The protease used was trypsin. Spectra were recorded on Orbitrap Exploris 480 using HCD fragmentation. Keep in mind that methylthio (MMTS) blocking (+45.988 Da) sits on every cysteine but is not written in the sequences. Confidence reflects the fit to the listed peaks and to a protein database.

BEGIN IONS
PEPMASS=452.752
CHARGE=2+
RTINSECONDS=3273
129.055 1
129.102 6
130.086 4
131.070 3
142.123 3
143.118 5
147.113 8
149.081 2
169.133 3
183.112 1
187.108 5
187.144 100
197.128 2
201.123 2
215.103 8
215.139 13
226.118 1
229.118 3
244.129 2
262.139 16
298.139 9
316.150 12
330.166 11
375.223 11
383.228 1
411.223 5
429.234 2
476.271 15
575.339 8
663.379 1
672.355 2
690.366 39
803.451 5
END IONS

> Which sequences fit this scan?
TLDVTLDK
Posterior probability: 99%
Could also be: none

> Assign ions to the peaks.
129.102 → y1-H2O
130.086 → y1-NH3
147.113 → y1
183.112 → int. VT-H2O
187.108 → int. DV-CO
187.144 → a2
197.128 → b2-H2O
201.123 → int. VT
215.103 → int. DV
215.139 → b2
229.118 → int. LD
244.129 → y2-H2O
262.139 → y2
298.139 → int. DVT-H2O
316.150 → int. DVT
330.166 → b3
375.223 → y3
411.223 → b4-H2O
429.234 → b4
476.271 → y4
575.339 → y5
672.355 → y6-H2O
690.366 → y6
803.451 → y7

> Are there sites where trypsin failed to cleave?
It has none.

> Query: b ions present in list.
b2, b3 and b4.